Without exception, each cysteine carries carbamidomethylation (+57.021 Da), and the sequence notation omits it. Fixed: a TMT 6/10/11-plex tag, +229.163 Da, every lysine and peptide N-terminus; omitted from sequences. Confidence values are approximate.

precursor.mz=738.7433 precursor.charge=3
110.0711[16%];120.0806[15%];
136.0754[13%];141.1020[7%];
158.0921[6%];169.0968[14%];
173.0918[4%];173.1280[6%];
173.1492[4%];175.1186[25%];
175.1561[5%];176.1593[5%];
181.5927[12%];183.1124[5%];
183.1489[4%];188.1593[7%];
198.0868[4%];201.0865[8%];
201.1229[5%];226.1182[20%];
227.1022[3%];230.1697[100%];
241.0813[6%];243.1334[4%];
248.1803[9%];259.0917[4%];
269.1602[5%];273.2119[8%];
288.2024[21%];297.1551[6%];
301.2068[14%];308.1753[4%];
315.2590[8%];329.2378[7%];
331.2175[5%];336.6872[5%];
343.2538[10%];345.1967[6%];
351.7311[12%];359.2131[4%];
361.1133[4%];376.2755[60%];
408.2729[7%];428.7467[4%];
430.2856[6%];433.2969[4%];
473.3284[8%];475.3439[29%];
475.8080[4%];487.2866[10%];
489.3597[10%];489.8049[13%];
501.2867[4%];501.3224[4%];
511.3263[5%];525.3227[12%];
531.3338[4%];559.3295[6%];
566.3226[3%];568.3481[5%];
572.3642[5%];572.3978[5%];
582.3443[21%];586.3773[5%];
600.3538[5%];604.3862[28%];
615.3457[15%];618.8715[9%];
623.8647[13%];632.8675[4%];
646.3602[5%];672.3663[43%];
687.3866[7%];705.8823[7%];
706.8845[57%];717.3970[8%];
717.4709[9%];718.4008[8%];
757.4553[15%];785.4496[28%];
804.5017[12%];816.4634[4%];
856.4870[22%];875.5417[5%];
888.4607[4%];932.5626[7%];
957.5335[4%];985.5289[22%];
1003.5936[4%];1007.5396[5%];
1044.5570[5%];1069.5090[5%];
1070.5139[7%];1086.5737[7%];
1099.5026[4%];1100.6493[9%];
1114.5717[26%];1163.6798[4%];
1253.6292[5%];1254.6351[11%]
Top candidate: AWQGLAEEPAGASLEVK (99%)
Precursor error: -0.8 ppm
Matched intensity: 47%
Cleavages seen: 16 of 16
Observed mass: 2213.208 Da
Stretches of unproven order: none
Annotation: y1 (376.2755) | y2 (475.3439) | y3 (604.3862) | y4 (717.4709) | y5 (804.5017) | y6 (875.5417) | y7 (932.5626) | y8 (1003.5936) | y9 (1100.6493) | b1 (301.2068) | b2 (487.2866) | b3 (615.3457) | b4 (672.3663) | b5 (785.4496) | b6 (856.4870) | b7 (985.5289) | b8 (1114.5717) | y3-H2O (586.3773) | a1 (273.2119) | a5 (757.4553) | a7 (957.5335) | a8 (1086.5737) | int(PAG) (226.1182) | int(PAGA) (297.1551) | whole tag (230.1697)

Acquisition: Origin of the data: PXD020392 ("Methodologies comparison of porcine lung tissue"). The material is from Sus scrofa domesticus. Conditions of this sample: material: lung tissue; tmt mix: control and hydrogen sulfide inhalation lung samples; fraction: fraction 4. Protease: trypsin. The spectra come from Orbitrap Fusion Lumos, and fragmentation was by HCD.